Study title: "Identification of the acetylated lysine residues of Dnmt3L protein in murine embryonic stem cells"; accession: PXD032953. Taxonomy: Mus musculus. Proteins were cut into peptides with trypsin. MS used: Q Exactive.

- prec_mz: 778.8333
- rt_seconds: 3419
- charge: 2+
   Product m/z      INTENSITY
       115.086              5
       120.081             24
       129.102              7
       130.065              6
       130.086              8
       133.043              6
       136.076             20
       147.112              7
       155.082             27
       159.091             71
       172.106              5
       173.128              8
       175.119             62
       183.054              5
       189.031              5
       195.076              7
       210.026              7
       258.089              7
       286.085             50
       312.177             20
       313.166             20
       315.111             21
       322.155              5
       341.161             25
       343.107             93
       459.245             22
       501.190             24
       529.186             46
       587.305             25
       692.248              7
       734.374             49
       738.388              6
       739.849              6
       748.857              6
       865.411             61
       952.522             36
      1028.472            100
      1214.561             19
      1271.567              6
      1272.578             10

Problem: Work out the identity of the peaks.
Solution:
- 175.12: y1 +R
- 312.18: y2 +H
- 459.25: y3 +F
- 587.31: y4 +Q
- 734.37: y5 +F
- 865.41: y6 +M
- 1028.47: y7 +Y
- 1214.56: y8 +W
- 1271.57: y9 +G
- 189.03: b1 +(fo)-C(cam)
- 286.09: b2 +P
- 343.11: b3 +G
- 529.19: b4 +W
- 692.25: b5 +Y
- 258.09: a2
- 315.11: a3
- 501.19: a4
- 155.08: int(PG)
- 341.16: int(PGW)
- 120.08: immonium F
- 133.04: immonium C(cam)
- 136.08: immonium Y
- 159.09: immonium W

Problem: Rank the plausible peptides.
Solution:
1. (fo)-C(cam)PGWYMFQFHR: highly likely, 90%